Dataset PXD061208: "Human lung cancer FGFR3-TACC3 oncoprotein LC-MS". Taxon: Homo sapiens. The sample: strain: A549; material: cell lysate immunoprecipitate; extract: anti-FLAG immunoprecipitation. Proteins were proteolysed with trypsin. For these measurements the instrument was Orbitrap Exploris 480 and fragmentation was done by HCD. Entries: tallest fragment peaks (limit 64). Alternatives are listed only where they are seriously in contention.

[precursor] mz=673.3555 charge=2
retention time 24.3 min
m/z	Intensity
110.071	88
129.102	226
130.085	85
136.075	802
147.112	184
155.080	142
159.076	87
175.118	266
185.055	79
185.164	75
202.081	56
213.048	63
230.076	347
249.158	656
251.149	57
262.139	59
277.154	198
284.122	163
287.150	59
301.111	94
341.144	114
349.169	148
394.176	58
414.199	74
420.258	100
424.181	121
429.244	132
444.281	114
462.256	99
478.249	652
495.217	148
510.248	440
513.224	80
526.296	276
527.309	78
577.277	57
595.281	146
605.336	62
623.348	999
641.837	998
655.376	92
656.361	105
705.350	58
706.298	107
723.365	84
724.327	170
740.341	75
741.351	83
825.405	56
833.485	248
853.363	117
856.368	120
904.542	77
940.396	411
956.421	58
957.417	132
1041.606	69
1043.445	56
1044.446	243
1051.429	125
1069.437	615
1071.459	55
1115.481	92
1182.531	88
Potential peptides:
#1 PGEGTAPLPPPGQK 99%
Formula: C60H96N16O19; Calculated monoisotopic mass: 1344.7038 Da; Share of listed intensity explained: 25%; Bond coverage: 8 of 13; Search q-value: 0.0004; From protein: Death-inducer obliterator 1 (DIDO1, Q9BTC0); Residues: 1729-1742; Protein's organism: Homo sapiens; Order not shown by the fragments: P1-G2, T5-A6, P7-L8, P11-Q13
Fragment annotation:
623.35,y6
526.30,y5
833.49,y8
129.10,y1-H2O
147.11,y1
284.12,b3
495.22,b6-H2O
155.08,b2
429.24,y4
424.18,b5-H2O
341.14,b4
130.09,y1-NH3
723.37,b8
513.22,b6
705.35,b8-H2O